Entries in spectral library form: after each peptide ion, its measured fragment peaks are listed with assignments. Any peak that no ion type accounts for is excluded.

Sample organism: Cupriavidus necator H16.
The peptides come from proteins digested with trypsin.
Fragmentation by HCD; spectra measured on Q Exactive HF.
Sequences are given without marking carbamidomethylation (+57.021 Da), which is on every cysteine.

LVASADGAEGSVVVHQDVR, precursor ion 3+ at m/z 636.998
143.118: 0.03 = int VA-CO; 159.077: 0.10 = int AS; 171.113: 0.03 = int VA; 175.119: 0.09 = y1;
185.165: 1.00 = a2; 213.160: 0.63 = b2; 244.093: 0.07 = int QD; 258.109: 0.02 = int GAE;
274.103: 0.05 = int SAD; 274.188: 0.58 = y2; 284.197: 0.10 = b3; 315.131: 0.03 = int ADGA;
345.140: 0.07 = int ASAD; 353.218: 0.04 = b4-H2O; 371.228: 0.03 = b4; 389.214: 0.06 = y3;
517.273: 0.12 = y4; 548.299: 0.05 = y10++; 603.813: 0.02 = y11-H2O++; 612.820: 0.08 = y11++;
648.339: 0.03 = y12++; 648.842: 0.04 = y12++ isotope; 654.332: 0.36 = y5; 676.850: 0.19 = y13++;
725.357: 0.02 = y14-H2O++; 734.364: 0.17 = y14++; 753.401: 0.28 = y6; 769.882: 0.10 = y15++;
804.394: 0.04 = y16-H2O++; 813.399: 0.17 = y16++; 839.911: 0.06 = y17-H2O++; 840.411: 0.07 = y17-NH3++;
848.916: 0.35 = y17++; 852.469: 0.29 = y7; 898.451: 0.04 = y18++; 951.540: 0.12 = y8;
1038.569: 0.10 = y9; 1095.592: 0.31 = y10; 1224.635: 0.16 = y11; 1295.672: 0.04 = y12;
1467.713: 0.02 = y14
Estimated probability: 99%

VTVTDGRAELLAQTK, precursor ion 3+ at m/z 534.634
129.102: 0.14 = y1-H2O; 130.086: 0.12 = y1-NH3; 147.113: 0.15 = y1; 173.129: 0.65 = a2;
183.113: 0.17 = b2-H2O; 201.124: 0.42 = b2; 230.150: 0.05 = y2-H2O; 248.161: 0.21 = y2;
282.181: 0.09 = b3-H2O; 358.209: 0.03 = y3-H2O; 359.192: 0.09 = y3-NH3; 376.219: 0.05 = y3;
447.257: 0.10 = y4; 543.817: 0.35 = y10++; 560.341: 0.05 = y5; 592.815: 0.04 = y11-NH3++;
601.331: 0.15 = y11++; 642.849: 0.04 = y12-H2O++; 651.854: 0.71 = y12++; 673.424: 0.03 = y6;
692.384: 0.08 = y13-H2O++; 701.389: 1.00 = y13++; 742.908: 0.07 = y14-H2O++; 751.912: 0.68 = y14++;
873.504: 0.02 = y8
Estimated probability: 99%